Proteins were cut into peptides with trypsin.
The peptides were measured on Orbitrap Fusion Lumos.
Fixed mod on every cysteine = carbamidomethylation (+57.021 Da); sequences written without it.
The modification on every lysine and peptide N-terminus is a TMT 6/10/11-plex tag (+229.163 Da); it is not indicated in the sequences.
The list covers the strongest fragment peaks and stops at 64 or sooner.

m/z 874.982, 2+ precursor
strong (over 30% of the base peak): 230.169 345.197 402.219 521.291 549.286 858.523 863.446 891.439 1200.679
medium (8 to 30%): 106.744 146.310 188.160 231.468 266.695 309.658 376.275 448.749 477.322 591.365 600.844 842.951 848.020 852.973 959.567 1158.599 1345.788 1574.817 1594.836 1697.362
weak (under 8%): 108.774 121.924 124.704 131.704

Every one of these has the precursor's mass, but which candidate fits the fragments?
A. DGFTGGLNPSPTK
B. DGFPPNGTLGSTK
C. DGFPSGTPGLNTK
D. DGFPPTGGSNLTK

C, namely DGFPSGTPGLNTK. Matched b and y ion counts: 7 for A, 7 for B, 12 for C and 7 for D.

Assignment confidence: confident
Annotation: tag ion (230.169); b1 (345.197); y1 (376.275); b2 (402.219); y2 (477.322); a3 (521.291); b3 (549.286); y3 (591.365); y10²⁺ (600.844); y6 (858.523); a7 (863.446); b7 (891.439); y7 (959.567); b10 (1158.599); y10 (1200.679)